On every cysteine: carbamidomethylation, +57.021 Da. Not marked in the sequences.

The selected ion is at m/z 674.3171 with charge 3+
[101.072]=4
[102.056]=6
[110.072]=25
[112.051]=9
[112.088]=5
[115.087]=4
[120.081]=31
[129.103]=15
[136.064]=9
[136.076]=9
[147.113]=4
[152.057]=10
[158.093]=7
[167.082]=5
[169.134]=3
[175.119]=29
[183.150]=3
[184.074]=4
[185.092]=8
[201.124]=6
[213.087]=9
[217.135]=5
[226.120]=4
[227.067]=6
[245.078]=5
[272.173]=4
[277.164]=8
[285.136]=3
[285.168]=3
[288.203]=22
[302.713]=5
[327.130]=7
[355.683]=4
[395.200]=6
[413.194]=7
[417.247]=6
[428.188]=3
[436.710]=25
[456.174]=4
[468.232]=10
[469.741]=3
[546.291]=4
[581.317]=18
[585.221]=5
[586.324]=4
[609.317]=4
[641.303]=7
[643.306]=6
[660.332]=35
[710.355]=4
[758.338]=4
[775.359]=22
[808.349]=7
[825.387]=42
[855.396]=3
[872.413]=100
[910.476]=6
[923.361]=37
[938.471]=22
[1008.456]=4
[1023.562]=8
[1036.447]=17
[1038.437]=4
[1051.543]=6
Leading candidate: RQNS[+79.9663]IEDLIPDNEELR
Confidence: very high
Other possibilities: n/a
Modifications: phosphorylation on S4 | Formula: C80H134N25O34P | Monoisotopic mass: 2019.9263 Da | Mass error: +1.6 ppm | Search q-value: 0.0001 | Protein match: DUF887 domain-containing protein (NCU02977, F5HFU8) | Taxon: Neurospora crassa | Order not fixed by the main ion series: R1-Q2, N3-D7
Peak labels: y1 175.119, y2 288.203, y3 417.247, y4 546.291, y5 660.332, y6 775.359, y7 872.413, y7^2 436.710, b2 285.168, b7 923.361, b8 1036.447, y1-NH3 158.093, y5-NH3 643.306, y6-NH3 758.338, b4-H3PO4 468.232, b5-H3PO4 581.317, b6-H3PO4 710.355, b6-H3PO4^2 355.683, b7-H3PO4 825.387, b7-H3PO4^2 413.194, b8-H3PO4 938.471, b8-H3PO4^2 469.741, a8 1008.456, internal PD-CO 185.092, internal PD 213.087, internal ED-H2O 227.067, internal ED 245.078, internal PDN 327.130, internal PDNE 456.174, immonium Q 101.072, immonium E 102.056, immonium R-NH3 112.088

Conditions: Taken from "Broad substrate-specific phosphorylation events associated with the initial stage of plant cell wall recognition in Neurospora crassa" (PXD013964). Origin (species): Neurospora crassa. Sample conditions: strain: FGSC 2489; genotype: wild type; medium: Vogel's salts, pre-grown on 2% sucrose; treatment: D-galacturonic acid + L-rhamnose; dose: 1 mM each; time: 2 minute; extract: IMAC phosphopeptide enrichment. For digestion, trypsin was used. Recorded on Q Exactive.